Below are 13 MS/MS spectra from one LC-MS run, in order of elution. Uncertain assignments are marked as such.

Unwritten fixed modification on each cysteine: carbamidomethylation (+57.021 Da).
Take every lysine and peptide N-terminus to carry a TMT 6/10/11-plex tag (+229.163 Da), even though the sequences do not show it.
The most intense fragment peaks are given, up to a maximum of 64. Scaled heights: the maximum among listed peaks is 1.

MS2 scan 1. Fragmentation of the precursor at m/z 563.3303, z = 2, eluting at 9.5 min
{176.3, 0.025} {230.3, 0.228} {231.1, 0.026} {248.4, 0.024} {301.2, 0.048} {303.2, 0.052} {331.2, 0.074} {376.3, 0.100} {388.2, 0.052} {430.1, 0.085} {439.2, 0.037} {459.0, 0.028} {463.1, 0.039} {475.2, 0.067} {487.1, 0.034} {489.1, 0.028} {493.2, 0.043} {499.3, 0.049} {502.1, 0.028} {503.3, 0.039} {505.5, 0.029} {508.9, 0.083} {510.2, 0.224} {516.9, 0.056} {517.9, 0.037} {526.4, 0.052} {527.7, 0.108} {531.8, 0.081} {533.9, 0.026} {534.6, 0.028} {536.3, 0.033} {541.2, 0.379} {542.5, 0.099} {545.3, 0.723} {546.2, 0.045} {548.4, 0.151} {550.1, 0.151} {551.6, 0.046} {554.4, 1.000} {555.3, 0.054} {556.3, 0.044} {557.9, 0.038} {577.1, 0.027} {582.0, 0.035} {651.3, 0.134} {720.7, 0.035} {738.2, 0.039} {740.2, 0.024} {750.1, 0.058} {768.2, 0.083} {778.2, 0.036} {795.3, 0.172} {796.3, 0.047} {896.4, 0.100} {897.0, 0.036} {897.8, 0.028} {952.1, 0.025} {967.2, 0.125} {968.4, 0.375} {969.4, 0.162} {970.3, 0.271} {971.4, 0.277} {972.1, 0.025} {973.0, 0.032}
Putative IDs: {"TGSTSSK": 0.99}
Mods: only the fixed ones
Calculated mass: 1124.6443 Da
Bond coverage: 6 of 6
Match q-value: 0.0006
Explained peaks: 303.2 -> a1+ | 331.2 -> b1+ | 376.3 -> y1+ | 388.2 -> b2+ | 463.1 -> y2+ | 475.2 -> b3+ | 550.1 -> y3+ | 554.4 -> prec-H2O++ | 651.3 -> y4+ | 795.3 -> y6+ | 796.3 -> y6+ M+1

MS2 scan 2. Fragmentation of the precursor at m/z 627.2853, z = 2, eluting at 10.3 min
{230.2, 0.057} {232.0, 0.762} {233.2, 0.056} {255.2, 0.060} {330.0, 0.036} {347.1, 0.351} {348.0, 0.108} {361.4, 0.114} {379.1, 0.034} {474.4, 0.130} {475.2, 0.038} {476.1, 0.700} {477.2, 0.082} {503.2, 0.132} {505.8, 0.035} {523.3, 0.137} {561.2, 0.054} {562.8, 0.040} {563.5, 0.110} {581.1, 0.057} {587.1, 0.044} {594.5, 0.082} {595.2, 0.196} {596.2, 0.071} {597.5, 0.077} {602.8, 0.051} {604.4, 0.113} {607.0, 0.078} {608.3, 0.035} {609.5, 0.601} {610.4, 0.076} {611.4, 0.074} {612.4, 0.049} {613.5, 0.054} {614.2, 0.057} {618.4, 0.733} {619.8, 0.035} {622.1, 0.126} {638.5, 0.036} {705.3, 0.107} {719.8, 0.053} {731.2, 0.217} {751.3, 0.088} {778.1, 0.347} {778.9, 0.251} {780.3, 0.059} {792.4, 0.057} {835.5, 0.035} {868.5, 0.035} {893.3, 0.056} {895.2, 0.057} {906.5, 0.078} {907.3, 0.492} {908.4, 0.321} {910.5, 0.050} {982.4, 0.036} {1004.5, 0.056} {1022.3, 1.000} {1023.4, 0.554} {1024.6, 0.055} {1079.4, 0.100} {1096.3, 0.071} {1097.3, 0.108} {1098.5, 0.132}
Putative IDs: {"MDGTASDDGR": 0.99}
Mods: only the fixed ones
Calculated mass: 1252.5557 Da
Bond coverage: 7 of 9
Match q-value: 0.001
Explained peaks: 232.0 -> y2+ | 330.0 -> y3-NH3+ | 347.1 -> y3+ | 361.4 -> y7++ or b1+ | 476.1 -> b2+ | 477.2 -> b2+ M+1 | 618.4 -> prec-H2O++ | 705.3 -> b5+ | 778.1 -> y8+ | 792.4 -> b6+ | 893.3 -> y9+ | 907.3 -> b7+ | 908.4 -> b7+ M+1 | 1022.3 -> b8+ | 1023.4 -> b8+ M+1 | 1079.4 -> b9+

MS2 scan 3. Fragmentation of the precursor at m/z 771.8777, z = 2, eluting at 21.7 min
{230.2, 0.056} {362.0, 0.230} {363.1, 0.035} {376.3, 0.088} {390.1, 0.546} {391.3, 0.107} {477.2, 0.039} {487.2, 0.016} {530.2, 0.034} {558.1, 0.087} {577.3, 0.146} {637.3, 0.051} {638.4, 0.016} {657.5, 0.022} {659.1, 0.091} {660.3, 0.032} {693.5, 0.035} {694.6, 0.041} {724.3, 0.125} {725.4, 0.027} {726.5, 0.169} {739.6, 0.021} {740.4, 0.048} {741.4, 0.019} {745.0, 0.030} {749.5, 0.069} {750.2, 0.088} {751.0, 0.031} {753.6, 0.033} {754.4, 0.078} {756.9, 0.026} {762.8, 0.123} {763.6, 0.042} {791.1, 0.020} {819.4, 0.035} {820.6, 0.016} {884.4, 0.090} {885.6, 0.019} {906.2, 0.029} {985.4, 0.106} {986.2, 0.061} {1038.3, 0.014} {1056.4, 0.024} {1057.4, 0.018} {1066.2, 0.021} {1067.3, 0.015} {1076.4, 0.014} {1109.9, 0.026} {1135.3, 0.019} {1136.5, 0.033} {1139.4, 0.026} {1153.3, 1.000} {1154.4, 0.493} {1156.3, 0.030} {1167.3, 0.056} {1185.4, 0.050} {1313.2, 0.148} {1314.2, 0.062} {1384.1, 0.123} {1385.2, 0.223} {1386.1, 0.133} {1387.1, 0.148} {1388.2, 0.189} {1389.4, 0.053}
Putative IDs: {"CPATCSCTK": 0.99}
Mods: only the fixed ones
Calculated mass: 1541.7406 Da
Bond coverage: 8 of 8
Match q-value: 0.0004
Explained peaks: 362.0 -> a1+ | 376.3 -> y1+ | 390.1 -> b1+ | 477.2 -> y2+ | 487.2 -> b2+ | 530.2 -> a3+ | 558.1 -> b3+ | 577.3 -> y8++ | 637.3 -> y3+ | 638.4 -> y3+ M+1 | 659.1 -> b4+ | 724.3 -> y4+ | 725.4 -> y4+ M+1 | 762.8 -> prec-H2O++ | 819.4 -> b5+ | 820.6 -> b5+ M+1 | 884.4 -> y5+ | 885.6 -> y5+ M+1 | 906.2 -> b6+ | 985.4 -> y6+ | 986.2 -> y6+ M+1 | 1056.4 -> y7+ | 1057.4 -> y7+ M+1 | 1066.2 -> b7+ | 1067.3 -> b7+ M+1 | 1136.5 -> y8-NH3+ | 1139.4 -> a8+ | 1153.3 -> y8+ | 1154.4 -> y8+ M+1 | 1167.3 -> b8+

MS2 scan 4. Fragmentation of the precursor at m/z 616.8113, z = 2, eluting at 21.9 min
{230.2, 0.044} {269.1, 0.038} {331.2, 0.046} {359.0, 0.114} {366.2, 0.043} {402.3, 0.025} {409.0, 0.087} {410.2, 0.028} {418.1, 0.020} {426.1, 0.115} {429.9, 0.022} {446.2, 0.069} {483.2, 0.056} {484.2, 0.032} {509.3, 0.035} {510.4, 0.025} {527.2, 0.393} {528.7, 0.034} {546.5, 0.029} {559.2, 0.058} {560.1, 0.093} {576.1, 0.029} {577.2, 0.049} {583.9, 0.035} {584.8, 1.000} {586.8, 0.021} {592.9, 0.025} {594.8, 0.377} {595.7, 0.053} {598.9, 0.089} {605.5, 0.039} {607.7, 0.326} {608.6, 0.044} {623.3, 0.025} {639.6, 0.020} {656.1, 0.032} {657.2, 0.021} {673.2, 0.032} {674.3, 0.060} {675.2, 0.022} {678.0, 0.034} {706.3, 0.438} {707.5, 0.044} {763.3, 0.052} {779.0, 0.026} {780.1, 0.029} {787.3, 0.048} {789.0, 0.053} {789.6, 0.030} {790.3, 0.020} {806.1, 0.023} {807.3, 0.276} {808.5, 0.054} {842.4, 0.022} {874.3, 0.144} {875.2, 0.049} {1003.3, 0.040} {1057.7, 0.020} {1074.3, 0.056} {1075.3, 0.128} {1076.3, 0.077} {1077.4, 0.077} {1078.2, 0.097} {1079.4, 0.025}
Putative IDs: {"ESMETPPGR": 0.99}
Mods: only the fixed ones
Calculated mass: 1231.6070 Da
Bond coverage: 5 of 8
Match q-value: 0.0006
Explained peaks: 331.2 -> a1+ | 359.0 -> b1+ | 418.1 -> a2+ | 426.1 -> y4+ | 446.2 -> b2+ | 527.2 -> y5+ | 559.2 -> b3-H2O+ | 577.2 -> b3+ | 607.7 -> prec-H2O++ | 706.3 -> b4+ | 787.3 -> y7+ | 807.3 -> b5+ | 808.5 -> b5+ M+1 | 874.3 -> y8+ | 875.2 -> y8+ M+1

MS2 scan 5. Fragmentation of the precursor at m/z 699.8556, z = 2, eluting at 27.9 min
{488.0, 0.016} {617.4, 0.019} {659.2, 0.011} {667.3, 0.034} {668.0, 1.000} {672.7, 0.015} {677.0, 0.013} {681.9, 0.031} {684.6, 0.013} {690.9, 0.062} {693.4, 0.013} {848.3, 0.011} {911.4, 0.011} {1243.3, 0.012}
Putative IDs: {"EEECVM(+15.99)K": 0.90}
Mods: oxidation on M6
Calculated mass: 1397.6936 Da
Bond coverage: 0 of 6
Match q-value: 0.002
Explained peaks: 690.9 -> prec-H2O++

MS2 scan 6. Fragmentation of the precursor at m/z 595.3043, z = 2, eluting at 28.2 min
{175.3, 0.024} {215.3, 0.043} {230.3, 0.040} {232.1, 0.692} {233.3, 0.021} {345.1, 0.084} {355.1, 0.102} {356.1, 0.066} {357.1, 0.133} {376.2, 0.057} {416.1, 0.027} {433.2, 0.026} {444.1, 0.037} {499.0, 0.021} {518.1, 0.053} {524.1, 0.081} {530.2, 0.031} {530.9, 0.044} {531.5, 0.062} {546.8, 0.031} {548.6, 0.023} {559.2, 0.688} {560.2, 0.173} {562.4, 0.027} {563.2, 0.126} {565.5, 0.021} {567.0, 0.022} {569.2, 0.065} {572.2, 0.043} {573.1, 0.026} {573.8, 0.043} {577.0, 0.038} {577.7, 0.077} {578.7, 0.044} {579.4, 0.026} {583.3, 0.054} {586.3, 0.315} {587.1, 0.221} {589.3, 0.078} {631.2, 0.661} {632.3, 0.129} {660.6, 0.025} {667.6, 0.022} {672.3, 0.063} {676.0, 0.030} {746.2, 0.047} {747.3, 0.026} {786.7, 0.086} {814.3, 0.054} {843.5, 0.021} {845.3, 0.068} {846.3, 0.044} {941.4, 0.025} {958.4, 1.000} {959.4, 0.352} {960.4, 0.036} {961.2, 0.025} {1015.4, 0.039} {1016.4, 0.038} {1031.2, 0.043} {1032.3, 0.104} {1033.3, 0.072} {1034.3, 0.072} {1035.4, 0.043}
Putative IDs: {"DVDLNGDGR": 0.99}
Mods: only the fixed ones
Calculated mass: 1188.5938 Da
Bond coverage: 7 of 8
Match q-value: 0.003
Explained peaks: 232.1 -> y2+ | 345.1 -> b1+ | 416.1 -> a2+ | 518.1 -> y5+ | 559.2 -> b3+ | 560.2 -> b3+ M+1 | 586.3 -> prec-H2O++ | 631.2 -> y6+ | 632.3 -> y6+ M+1 | 672.3 -> b4+ | 746.2 -> y7+ | 747.3 -> y7+ M+1 | 843.5 -> b6+ | 845.3 -> y8+ | 846.3 -> y8+ M+1 | 941.4 -> b7-NH3+ | 958.4 -> b7+ | 959.4 -> b7+ M+1 | 1015.4 -> b8+

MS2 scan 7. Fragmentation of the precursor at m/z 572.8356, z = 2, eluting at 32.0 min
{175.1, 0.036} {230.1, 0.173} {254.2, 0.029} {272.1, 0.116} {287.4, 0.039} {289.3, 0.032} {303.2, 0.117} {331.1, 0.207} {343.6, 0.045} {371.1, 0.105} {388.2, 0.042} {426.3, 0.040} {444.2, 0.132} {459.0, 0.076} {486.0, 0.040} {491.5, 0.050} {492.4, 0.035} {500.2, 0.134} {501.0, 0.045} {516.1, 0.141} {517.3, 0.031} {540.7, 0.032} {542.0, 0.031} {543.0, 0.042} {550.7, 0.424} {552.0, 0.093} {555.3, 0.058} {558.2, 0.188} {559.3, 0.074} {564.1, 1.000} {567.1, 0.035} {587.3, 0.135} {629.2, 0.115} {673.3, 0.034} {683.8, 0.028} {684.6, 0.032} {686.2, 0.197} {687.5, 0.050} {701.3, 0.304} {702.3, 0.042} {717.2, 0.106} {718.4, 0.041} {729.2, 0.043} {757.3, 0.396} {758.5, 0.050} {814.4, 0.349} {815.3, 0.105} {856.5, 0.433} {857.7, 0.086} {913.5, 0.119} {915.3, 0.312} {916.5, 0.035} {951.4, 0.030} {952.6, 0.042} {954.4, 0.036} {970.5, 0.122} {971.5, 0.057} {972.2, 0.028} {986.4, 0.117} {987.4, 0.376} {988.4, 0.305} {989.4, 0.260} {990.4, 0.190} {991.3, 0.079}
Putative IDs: {"TLNAGAVGGR": 0.99}
Mods: only the fixed ones
Calculated mass: 1143.6563 Da
Bond coverage: 9 of 9
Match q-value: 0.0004
Explained peaks: 175.1 -> y1+ | 230.1 -> y5++ | 303.2 -> a1+ | 331.1 -> b1+ | 371.1 -> y4-NH3+ | 388.2 -> y4+ | 426.3 -> b2-H2O+ | 444.2 -> b2+ | 516.1 -> y6+ | 558.2 -> b3+ | 559.3 -> b3+ M+1 | 564.1 -> prec-H2O++ | 587.3 -> y7+ | 629.2 -> b4+ | 686.2 -> b5+ | 701.3 -> y8+ | 702.3 -> y8+ M+1 | 757.3 -> b6+ | 758.5 -> b6+ M+1 | 814.4 -> y9+ | 815.3 -> y9+ M+1 | 856.5 -> b7+ | 857.7 -> b7+ M+1 | 913.5 -> b8+ | 970.5 -> b9+ | 971.5 -> b9+ M+1

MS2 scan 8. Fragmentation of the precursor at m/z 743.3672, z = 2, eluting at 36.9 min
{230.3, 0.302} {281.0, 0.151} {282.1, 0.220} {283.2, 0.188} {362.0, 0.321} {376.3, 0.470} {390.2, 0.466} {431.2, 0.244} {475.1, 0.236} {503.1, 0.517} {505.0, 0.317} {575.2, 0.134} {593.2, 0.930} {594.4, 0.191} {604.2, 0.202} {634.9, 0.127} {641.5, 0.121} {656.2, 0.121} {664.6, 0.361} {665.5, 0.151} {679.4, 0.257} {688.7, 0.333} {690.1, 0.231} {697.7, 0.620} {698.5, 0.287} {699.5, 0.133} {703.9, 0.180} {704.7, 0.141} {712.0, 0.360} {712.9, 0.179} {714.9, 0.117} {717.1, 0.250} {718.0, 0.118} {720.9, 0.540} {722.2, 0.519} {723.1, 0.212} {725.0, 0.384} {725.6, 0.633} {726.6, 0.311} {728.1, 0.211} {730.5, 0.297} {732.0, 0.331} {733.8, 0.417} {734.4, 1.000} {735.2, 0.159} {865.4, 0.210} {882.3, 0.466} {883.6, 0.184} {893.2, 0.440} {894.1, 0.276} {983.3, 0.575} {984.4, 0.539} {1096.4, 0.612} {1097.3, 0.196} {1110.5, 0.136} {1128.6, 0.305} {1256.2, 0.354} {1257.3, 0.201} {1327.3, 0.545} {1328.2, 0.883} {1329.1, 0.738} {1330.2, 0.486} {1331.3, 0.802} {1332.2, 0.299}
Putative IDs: {"CITCEGCK": 0.99}
Mods: only the fixed ones
Calculated mass: 1484.7191 Da
Bond coverage: 6 of 7
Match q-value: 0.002
Explained peaks: 362.0 -> a1+ | 376.3 -> y1+ | 390.2 -> b1+ | 475.1 -> a2+ | 503.1 -> b2+ | 575.2 -> y3-H2O+ | 593.2 -> y3+ | 604.2 -> b3+ | 722.2 -> y4+ | 723.1 -> y4+ M+1 | 734.4 -> prec-H2O++ | 882.3 -> y5+ | 893.2 -> b5+ | 894.1 -> b5+ M+1 | 983.3 -> y6+ | 1096.4 -> y7+ | 1097.3 -> y7+ M+1 | 1110.5 -> b7+

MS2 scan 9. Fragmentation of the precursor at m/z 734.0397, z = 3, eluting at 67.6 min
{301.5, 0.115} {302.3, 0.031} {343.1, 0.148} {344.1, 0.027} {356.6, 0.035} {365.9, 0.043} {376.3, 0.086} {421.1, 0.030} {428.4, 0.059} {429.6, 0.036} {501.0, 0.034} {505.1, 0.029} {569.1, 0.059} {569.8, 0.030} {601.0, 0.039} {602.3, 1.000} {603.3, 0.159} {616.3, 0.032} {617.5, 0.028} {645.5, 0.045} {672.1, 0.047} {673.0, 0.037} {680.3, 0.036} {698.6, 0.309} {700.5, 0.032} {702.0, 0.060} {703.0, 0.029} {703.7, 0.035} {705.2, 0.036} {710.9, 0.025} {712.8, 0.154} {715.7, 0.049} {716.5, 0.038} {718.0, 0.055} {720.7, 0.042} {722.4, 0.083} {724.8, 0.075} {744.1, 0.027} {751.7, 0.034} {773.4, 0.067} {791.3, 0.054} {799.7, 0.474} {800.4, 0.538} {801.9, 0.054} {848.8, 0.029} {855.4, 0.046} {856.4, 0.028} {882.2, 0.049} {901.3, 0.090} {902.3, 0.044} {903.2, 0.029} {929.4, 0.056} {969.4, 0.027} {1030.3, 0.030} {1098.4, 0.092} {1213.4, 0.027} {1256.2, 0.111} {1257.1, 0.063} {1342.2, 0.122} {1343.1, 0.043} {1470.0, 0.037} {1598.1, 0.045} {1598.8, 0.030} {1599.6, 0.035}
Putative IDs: {"LPEEPSSEDEQQPEK": 0.99}
Mods: only the fixed ones
Calculated mass: 2199.0949 Da
Bond coverage: 9 of 14
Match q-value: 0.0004
Explained peaks: 301.5 -> y3++ | 343.1 -> b1+ | 376.3 -> y1+ | 505.1 -> y2+ | 602.3 -> y3+ | 603.3 -> y3+ M+1 | 616.3 -> y8++ | 680.3 -> b4-H2O+ | 698.6 -> b4+ | 751.7 -> y11++ | 800.4 -> b12++ | 929.4 -> y14++ | 1098.4 -> b8+ | 1213.4 -> b9+ | 1342.2 -> b10+ | 1343.1 -> b10+ M+1 | 1598.8 -> b12+ | 1599.6 -> b12+ M+1

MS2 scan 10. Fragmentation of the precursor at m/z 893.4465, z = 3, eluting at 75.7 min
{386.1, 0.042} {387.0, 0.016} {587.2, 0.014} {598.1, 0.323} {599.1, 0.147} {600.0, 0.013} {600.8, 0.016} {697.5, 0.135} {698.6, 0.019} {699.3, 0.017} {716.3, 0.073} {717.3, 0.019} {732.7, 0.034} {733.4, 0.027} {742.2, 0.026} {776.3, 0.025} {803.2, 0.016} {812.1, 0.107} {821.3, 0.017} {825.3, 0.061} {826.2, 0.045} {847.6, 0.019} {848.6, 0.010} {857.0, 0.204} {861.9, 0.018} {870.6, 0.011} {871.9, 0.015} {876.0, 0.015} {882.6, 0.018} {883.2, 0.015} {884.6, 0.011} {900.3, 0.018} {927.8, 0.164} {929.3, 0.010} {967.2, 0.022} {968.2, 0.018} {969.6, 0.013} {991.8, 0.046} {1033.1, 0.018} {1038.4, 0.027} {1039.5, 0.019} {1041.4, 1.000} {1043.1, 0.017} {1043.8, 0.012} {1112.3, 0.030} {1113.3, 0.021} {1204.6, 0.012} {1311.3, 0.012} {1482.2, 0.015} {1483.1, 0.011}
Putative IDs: {"AGTQEPSPDPTTASAAAAQVPDGGPR": 0.90}
Mods: only the fixed ones
Calculated mass: 2677.3146 Da
Bond coverage: 9 of 25
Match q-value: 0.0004
Explained peaks: 386.1 -> y4+ | 598.1 -> y6+ | 599.1 -> y6+ M+1 | 697.5 -> y7+ or b12-H2O++ | 716.3 -> b5+ | 717.3 -> b5+ M+1 | 732.7 -> b13-H2O++ | 742.2 -> b13++ | 776.3 -> b14-H2O++ | 812.1 -> b15-H2O++ | 825.3 -> y8+ | 927.8 -> b18++ | 967.2 -> y10+ | 991.8 -> b19++ | 1038.4 -> y11+ | 1039.5 -> y11+ M+1 | 1041.4 -> b20++ | 1112.3 -> b9+ | 1113.3 -> b9+ M+1

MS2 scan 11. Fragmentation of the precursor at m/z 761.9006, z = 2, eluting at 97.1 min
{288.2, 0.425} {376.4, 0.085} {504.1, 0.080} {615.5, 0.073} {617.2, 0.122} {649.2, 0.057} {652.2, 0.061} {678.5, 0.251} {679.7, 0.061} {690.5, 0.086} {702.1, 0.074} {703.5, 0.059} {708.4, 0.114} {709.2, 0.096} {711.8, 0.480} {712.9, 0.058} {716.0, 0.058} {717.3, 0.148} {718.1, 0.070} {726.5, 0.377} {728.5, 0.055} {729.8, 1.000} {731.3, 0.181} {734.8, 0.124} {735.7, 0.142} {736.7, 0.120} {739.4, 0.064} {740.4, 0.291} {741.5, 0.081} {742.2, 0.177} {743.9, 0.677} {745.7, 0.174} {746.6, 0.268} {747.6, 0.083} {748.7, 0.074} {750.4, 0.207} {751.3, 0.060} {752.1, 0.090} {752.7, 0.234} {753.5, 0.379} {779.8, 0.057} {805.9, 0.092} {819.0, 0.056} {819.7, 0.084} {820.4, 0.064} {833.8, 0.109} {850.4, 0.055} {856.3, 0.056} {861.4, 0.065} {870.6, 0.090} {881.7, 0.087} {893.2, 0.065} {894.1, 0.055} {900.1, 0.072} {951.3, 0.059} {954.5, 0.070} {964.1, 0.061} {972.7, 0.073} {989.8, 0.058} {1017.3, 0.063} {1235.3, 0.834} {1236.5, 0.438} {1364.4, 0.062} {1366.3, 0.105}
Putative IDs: {"EEEYLQVDLR": 0.40, "PCSEAASSQK": 0.05}
Another sequence also explains some of the peaks.
Explained peaks, taking the likeliest candidate: 288.2 -> y2+ | 617.2 -> b3+ | 726.5 -> y6-NH3+ | 752.7 -> prec-H2O++ | 1235.3 -> b8+ | 1236.5 -> b8+ M+1

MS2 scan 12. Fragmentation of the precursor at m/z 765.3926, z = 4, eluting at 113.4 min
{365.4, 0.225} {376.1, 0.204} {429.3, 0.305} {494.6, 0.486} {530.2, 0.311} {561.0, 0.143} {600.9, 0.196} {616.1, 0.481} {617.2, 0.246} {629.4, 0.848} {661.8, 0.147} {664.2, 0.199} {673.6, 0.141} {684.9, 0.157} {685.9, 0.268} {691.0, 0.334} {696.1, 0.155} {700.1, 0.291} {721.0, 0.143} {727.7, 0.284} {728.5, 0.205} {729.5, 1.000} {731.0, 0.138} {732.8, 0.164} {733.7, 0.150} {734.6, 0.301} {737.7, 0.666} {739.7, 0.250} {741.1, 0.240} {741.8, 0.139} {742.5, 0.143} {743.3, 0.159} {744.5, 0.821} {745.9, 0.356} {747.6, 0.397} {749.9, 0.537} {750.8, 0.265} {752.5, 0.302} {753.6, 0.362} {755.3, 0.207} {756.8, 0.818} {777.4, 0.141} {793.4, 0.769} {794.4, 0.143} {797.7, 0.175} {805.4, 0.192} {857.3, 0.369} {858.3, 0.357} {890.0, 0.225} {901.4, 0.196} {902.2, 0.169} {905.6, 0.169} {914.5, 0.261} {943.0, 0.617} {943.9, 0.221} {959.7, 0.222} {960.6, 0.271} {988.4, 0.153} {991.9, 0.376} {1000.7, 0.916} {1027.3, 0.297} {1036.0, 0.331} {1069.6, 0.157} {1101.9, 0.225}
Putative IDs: {"DSALIQMADGNQSQLAM(+15.99)NHLNGQK": 0.99}
Mods: oxidation on M17
Calculated mass: 3057.5377 Da
Bond coverage: 13 of 23
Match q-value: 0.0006
Explained peaks: 376.1 -> y1+ | 561.0 -> y3+ | 616.1 -> b4+ | 617.2 -> b4+ M+1 | 629.4 -> y9++ or y15+++ | 685.9 -> y10++ | 691.0 -> y17+++ | 734.6 -> y18+++ | 737.7 -> b12++ | 749.9 -> y11++ | 777.4 -> y19+++ | 793.4 -> y12++ | 857.3 -> b6+ or y13++ | 901.4 -> b15++ | 905.6 -> y23+++ or y14-H2O++ | 914.5 -> y14++ | 943.0 -> y15++ | 988.4 -> b7+ | 1000.7 -> y16++ | 1036.0 -> y17++

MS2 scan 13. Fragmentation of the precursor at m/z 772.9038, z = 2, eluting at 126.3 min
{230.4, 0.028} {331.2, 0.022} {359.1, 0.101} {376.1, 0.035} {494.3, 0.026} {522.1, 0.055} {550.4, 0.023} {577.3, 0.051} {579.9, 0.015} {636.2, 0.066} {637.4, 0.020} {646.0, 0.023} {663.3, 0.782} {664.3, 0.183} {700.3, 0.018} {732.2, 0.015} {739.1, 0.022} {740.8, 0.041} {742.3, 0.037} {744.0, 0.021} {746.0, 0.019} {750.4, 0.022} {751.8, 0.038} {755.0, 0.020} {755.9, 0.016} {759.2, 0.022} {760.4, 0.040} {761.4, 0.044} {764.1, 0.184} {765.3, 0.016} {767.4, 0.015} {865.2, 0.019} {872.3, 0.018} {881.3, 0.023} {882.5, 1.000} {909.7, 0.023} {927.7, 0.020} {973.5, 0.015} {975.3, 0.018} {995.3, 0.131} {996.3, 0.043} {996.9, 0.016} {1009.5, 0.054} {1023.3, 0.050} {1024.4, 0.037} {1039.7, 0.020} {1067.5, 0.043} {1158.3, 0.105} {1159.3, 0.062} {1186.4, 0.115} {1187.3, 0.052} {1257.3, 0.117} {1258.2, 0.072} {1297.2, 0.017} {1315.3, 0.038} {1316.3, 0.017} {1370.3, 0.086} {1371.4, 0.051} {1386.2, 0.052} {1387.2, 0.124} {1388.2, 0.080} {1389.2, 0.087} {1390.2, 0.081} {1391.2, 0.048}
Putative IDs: {"EYNMDLYVLR": 0.99}
Mods: only the fixed ones
Calculated mass: 1543.7908 Da
Bond coverage: 7 of 9
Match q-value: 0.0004
Explained peaks: 331.2 -> a1+ | 359.1 -> b1+ | 522.1 -> b2+ | 636.2 -> b3+ | 637.4 -> b3+ M+1 | 663.3 -> y5+ | 664.3 -> y5+ M+1 | 739.1 -> a4+ | 865.2 -> b5-NH3+ | 995.3 -> b6+ | 996.3 -> b6+ M+1 | 1023.3 -> y8+ | 1024.4 -> y8+ M+1 | 1158.3 -> b7+ | 1159.3 -> b7+ M+1 | 1186.4 -> y9+ | 1187.3 -> y9+ M+1 | 1257.3 -> b8+ | 1258.2 -> b8+ M+1

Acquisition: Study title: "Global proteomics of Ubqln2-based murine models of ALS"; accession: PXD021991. The study's record names Homo sapiens and Mus musculus. Sample conditions: material: hippocampus; tmt channels: Ubqln2 knockout and wild type littermates mixed; method: TMT10-plex SPS-MS3, Orbitrap Fusion; fraction: 5. The digest was prepared with trypsin. Peptides were fragmented with CID. Fragment masses are of low resolution, good to about 0.5 m/z.